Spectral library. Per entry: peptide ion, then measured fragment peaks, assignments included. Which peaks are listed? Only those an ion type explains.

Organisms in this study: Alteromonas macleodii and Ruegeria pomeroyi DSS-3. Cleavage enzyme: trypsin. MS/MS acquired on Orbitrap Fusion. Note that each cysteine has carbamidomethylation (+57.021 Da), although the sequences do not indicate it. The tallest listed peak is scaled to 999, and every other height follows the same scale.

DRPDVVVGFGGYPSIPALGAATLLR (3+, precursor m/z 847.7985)
- pico 157.097 intens. 42 (int. VG)
- pico 167.081 intens. 133 (int. PS-H2O)
- pico 169.097 intens. 117 (int. PA)
- pico 175.119 intens. 70 (y1)
- pico 185.092 intens. 113 (int. PS)
- pico 205.097 intens. 25 (int. GF)
- pico 213.087 intens. 21 (int. PD)
- pico 255.109 intens. 25 (b2-NH3)
- pico 262.118 intens. 58 (int. GFG)
- pico 272.131 intens. 20 (b2)
- pico 280.165 intens. 210 (int. PSI-H2O)
- pico 282.180 intens. 36 (int. IPA)
- pico 298.175 intens. 83 (int. PSI)
- pico 319.140 intens. 23 (int. GFGG)
- pico 339.202 intens. 16 (int. PALG)
- pico 419.723 intens. 23 (b8++)
- pico 484.214 intens. 75 (b4)
- pico 491.806 intens. 111 (y10++)
- pico 493.256 intens. 21 (b9++)
- pico 502.334 intens. 26 (y4)
- pico 521.770 intens. 37 (b10++)
- pico 550.281 intens. 29 (b11++)
- pico 566.258 intens. 17 (b5-NH3)
- pico 573.370 intens. 42 (y5)
- pico 583.280 intens. 63 (b5)
- pico 640.390 intens. 25 (y13++)
- pico 644.407 intens. 41 (y6)
- pico 682.352 intens. 110 (b6)
- pico 701.430 intens. 231 (y7)
- pico 753.422 intens. 23 (a7)
- pico 781.418 intens. 116 (b7)
- pico 814.514 intens. 113 (y8)
- pico 838.441 intens. 103 (b8)
- pico 885.550 intens. 74 (y9)
- pico 921.514 intens. 29 (y19-H2O++)
- pico 982.603 intens. 999 (y10)
- pico 1071.564 intens. 22 (a11)
- pico 1095.691 intens. 30 (y11)
- pico 1099.552 intens. 304 (b11)
- pico 1182.719 intens. 41 (y12)
- pico 1234.621 intens. 171 (a12)
- pico 1262.612 intens. 283 (b12)
- pico 1279.773 intens. 344 (y13)
- pico 1428.684 intens. 59 (b14-H2O)
- pico 1446.704 intens. 41 (b14)
- pico 1531.790 intens. 82 (a15)
- pico 1559.781 intens. 80 (b15)
Reliability: secure, 99%

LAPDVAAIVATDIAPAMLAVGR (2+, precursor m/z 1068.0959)
- pico 169.096 intens. 109 (int. AP)
- pico 171.112 intens. 97 (int. VA)
- pico 175.118 intens. 175 (y1)
- pico 185.091 intens. 39 (int. PD-CO)
- pico 185.127 intens. 105 (b2)
- pico 213.086 intens. 481 (int. PD)
- pico 232.139 intens. 111 (y2)
- pico 242.148 intens. 122 (int. VAA)
- pico 256.164 intens. 92 (int. AAI)
- pico 284.123 intens. 110 (int. APD)
- pico 312.154 intens. 618 (int. PDV)
- pico 355.232 intens. 148 (int. VAAI)
- pico 383.190 intens. 377 (int. APDV)
- pico 402.243 intens. 88 (y4)
- pico 454.228 intens. 619 (int. PDVAA)
- pico 496.273 intens. 148 (b5)
- pico 539.319 intens. 125 (a6)
- pico 549.301 intens. 39 (b6-H2O)
- pico 567.312 intens. 496 (b6)
- pico 610.353 intens. 149 (a7)
- pico 638.347 intens. 380 (b7)
- pico 723.433 intens. 50 (a8)
- pico 751.432 intens. 154 (b8)
- pico 814.457 intens. 570 (y8)
- pico 850.495 intens. 103 (b9)
- pico 885.493 intens. 387 (y9)
- pico 998.583 intens. 413 (y10)
- pico 1113.598 intens. 215 (y11)
- pico 1214.655 intens. 578 (y12)
- pico 1285.686 intens. 981 (y13)
- pico 1384.756 intens. 999 (y14)
- pico 1471.797 intens. 105 (b16-H2O)
- pico 1497.842 intens. 340 (y15)
- pico 1498.844 intens. 366 (y15 isotope)
- pico 1568.887 intens. 305 (y16)
- pico 1639.915 intens. 267 (y17)
Reliability: secure, 99%

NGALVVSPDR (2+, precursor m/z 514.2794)
- pico 155.045 intens. 31 (b2-NH3)
- pico 157.108 intens. 20 (y1-H2O)
- pico 157.133 intens. 29 (int. AL-CO)
- pico 158.092 intens. 63 (y1-NH3)
- pico 172.071 intens. 439 (b2)
- pico 175.119 intens. 700 (y1)
- pico 185.128 intens. 40 (int. AL)
- pico 185.164 intens. 50 (int. LV-CO)
- pico 213.087 intens. 29 (int. PD)
- pico 213.160 intens. 43 (int. LV)
- pico 215.114 intens. 185 (a3)
- pico 225.098 intens. 80 (b3-H2O)
- pico 226.082 intens. 193 (b3-NH3)
- pico 242.149 intens. 48 (int. GAL)
- pico 243.108 intens. 999 (b3)
- pico 338.181 intens. 33 (b4-H2O)
- pico 339.165 intens. 90 (b4-NH3)
- pico 356.192 intens. 221 (b4)
- pico 370.171 intens. 185 (y3-NH3)
- pico 387.198 intens. 118 (y3)
- pico 438.235 intens. 47 (b5-NH3)
- pico 455.262 intens. 34 (b5)
- pico 457.204 intens. 90 (y4-NH3)
- pico 474.230 intens. 394 (y4)
- pico 555.288 intens. 29 (y5-H2O)
- pico 556.277 intens. 26 (y5-NH3)
- pico 573.298 intens. 952 (y5)
- pico 672.366 intens. 816 (y6)
- pico 785.450 intens. 611 (y7)
- pico 856.488 intens. 84 (y8)
- pico 913.512 intens. 27 (y9)
Reliability: secure, 99%

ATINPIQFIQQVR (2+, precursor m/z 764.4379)
- pico 155.081 intens. 75 (b2-H2O)
- pico 173.092 intens. 137 (b2)
- pico 175.119 intens. 140 (y1)
- pico 268.165 intens. 313 (b3-H2O)
- pico 274.187 intens. 58 (y2)
- pico 325.186 intens. 120 (int. INP)
- pico 339.202 intens. 134 (int. PIQ)
- pico 370.208 intens. 179 (int. IQQ)
- pico 400.219 intens. 69 (b4)
- pico 402.245 intens. 85 (y3)
- pico 438.268 intens. 64 (int. INPI)
- pico 480.245 intens. 37 (b5-NH3)
- pico 486.271 intens. 51 (int. PIQF)
- pico 517.275 intens. 41 (int. QFIQ)
- pico 530.304 intens. 197 (y4)
- pico 564.829 intens. 132 (y9++)
- pico 643.387 intens. 192 (y5)
- pico 790.455 intens. 371 (y6)
- pico 901.489 intens. 93 (y7-NH3)
- pico 918.514 intens. 558 (y7)
- pico 1031.598 intens. 153 (y8)
- pico 1111.630 intens. 43 (y9-NH3)
- pico 1128.651 intens. 999 (y9)
- pico 1242.694 intens. 270 (y10)
Reliability: secure, 99%

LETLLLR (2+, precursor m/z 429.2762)
- pico 158.092 intens. 79 (y1-NH3)
- pico 175.119 intens. 343 (y1)
- pico 199.180 intens. 68 (int. LL-CO)
- pico 213.087 intens. 65 (int. ET-H2O)
- pico 215.139 intens. 676 (a2)
- pico 227.176 intens. 51 (int. LL)
- pico 231.098 intens. 13 (int. ET)
- pico 243.134 intens. 254 (b2)
- pico 271.174 intens. 92 (y2-NH3)
- pico 288.202 intens. 122 (y2)
- pico 326.170 intens. 77 (b3-H2O)
- pico 328.223 intens. 70 (int. TLL)
- pico 344.181 intens. 68 (b3)
- pico 384.261 intens. 67 (y3-NH3)
- pico 401.287 intens. 245 (y3)
- pico 514.370 intens. 177 (y4)
- pico 615.418 intens. 999 (y5)
- pico 726.448 intens. 191 (y6-H2O)
- pico 744.460 intens. 298 (y6)
Reliability: secure, 99%

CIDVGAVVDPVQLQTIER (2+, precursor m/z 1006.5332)
- pico 158.092 intens. 16 (y1-NH3)
- pico 175.119 intens. 130 (y1)
- pico 187.107 intens. 14 (int. DV-CO)
- pico 215.103 intens. 19 (int. DV)
- pico 228.134 intens. 50 (int. VQ)
- pico 246.127 intens. 401 (a2)
- pico 272.124 intens. 36 (int. DVG)
- pico 274.122 intens. 214 (b2)
- pico 304.160 intens. 37 (y2)
- pico 325.186 intens. 40 (int. PVQ)
- pico 327.203 intens. 35 (int. VGAV)
- pico 343.162 intens. 105 (int. DVGA)
- pico 371.136 intens. 36 (b3-H2O)
- pico 389.148 intens. 618 (b3)
- pico 417.247 intens. 19 (y3)
- pico 440.211 intens. 17 (int. DPVQ)
- pico 460.223 intens. 65 (a4)
- pico 488.214 intens. 79 (b4)
- pico 518.291 intens. 46 (y4)
- pico 545.238 intens. 41 (b5)
- pico 588.284 intens. 18 (a6)
- pico 598.257 intens. 30 (b6-H2O)
- pico 616.274 intens. 127 (b6)
- pico 646.352 intens. 49 (y5)
- pico 697.330 intens. 13 (b7-H2O)
- pico 715.341 intens. 75 (b7)
- pico 759.435 intens. 74 (y6)
- pico 887.496 intens. 68 (y7)
- pico 1066.591 intens. 20 (y9-NH3)
- pico 1083.613 intens. 999 (y9)
- pico 1181.628 intens. 19 (y10-NH3)
- pico 1198.639 intens. 374 (y10)
- pico 1297.710 intens. 429 (y11)
- pico 1396.779 intens. 245 (y12)
- pico 1467.824 intens. 107 (y13)
- pico 1524.836 intens. 401 (y14)
- pico 1623.899 intens. 45 (y15)
- pico 1624.911 intens. 63 (y15 isotope)
- pico 1738.914 intens. 75 (y16)
Reliability: probable, 90%